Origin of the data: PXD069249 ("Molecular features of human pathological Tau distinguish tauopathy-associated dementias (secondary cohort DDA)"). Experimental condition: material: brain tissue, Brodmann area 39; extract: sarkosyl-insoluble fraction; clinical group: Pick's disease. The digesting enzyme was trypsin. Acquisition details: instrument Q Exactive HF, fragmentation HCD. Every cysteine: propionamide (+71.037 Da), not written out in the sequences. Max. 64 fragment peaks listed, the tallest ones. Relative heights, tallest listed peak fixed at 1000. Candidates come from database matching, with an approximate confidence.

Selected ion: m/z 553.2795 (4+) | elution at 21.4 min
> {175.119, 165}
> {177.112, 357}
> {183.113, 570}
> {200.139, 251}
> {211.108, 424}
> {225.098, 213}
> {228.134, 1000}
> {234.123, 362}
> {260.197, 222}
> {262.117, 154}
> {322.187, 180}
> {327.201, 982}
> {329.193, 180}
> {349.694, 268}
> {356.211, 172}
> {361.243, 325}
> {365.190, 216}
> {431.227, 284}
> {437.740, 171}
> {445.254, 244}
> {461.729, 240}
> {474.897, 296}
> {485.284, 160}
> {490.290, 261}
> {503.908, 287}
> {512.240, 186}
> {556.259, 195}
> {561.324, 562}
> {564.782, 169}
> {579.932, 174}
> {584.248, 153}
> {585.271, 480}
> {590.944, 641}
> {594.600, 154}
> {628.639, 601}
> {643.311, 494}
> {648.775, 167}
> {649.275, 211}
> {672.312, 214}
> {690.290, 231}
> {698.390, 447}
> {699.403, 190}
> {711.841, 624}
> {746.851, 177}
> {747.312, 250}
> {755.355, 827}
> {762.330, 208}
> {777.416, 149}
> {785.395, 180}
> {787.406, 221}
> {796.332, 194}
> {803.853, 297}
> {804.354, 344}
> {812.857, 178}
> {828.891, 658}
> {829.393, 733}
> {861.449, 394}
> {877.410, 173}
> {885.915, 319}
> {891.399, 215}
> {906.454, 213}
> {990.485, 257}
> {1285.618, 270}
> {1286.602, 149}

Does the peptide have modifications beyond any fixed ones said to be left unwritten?
Nope.

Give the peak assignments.
200.139 is int(LN-CO), 225.098 is int(SH), 228.134 is int(LN), 234.123 is int(NF-CO), 260.197 is y2, 262.117 is int(NF), 349.694 is y6²⁺, 361.243 is y3, 431.227 is y7²⁺, 474.897 is y12³⁺, 490.290 is y4, 503.908 is y13³⁺, 561.324 is y5, 590.944 is y15³⁺, 628.639 is y16³⁺, 643.311 is y11²⁺, 698.390 is y6, 711.841 is y12²⁺, 746.851 is y13-NH3²⁺, 755.355 is y13²⁺, 828.891 is y14²⁺, 829.393 is y14²⁺ iso1, 861.449 is y7, 885.915 is y15²⁺, 990.485 is y8, 1285.618 is y11

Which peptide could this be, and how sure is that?
VARLNFSHGTHEYHAETIK
How sure: probable, 90%

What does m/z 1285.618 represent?
m/z 1285.618 is identified as y11, representing the last 11 residues (GTHEYHAETIK), charge 1+.

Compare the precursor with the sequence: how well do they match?
Error -6.3 ppm vs. calculated m/z 553.2830.

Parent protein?
Pyruvate kinase PKM (PKM, P14618), residues 71 to 89.

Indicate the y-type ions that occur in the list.
y2, y3, y4, y5, y6, y7, y8, y11, y12, y13, y14, y15 and y16.